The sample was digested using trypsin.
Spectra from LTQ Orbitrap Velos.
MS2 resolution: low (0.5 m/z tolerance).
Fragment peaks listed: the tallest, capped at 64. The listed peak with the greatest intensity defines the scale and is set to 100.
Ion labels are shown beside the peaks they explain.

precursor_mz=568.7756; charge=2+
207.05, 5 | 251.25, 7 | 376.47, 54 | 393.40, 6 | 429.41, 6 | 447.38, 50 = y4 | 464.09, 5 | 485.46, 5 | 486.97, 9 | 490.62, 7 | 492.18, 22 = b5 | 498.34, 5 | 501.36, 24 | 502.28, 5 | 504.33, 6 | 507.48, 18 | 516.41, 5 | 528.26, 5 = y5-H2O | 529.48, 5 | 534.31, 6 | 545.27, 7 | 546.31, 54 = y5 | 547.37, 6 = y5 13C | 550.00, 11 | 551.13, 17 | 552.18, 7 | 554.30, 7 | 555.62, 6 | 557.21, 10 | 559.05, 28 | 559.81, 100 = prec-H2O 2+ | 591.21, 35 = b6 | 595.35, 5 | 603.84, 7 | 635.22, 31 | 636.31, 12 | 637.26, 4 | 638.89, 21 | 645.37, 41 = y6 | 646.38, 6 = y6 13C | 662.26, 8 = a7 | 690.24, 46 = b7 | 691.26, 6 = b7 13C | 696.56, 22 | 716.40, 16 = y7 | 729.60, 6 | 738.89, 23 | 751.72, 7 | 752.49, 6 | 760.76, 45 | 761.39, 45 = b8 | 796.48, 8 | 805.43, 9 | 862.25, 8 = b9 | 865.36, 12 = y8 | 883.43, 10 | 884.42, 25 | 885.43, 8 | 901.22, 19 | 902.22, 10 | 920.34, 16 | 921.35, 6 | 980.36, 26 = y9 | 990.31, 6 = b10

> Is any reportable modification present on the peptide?
Yes. What should be reported: methylthio (MMTS) blocking on C4.

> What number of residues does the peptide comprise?
Number of residues: 11.

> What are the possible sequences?
GVDC[Methylthio]AVVATQK
Estimated probability: 0.99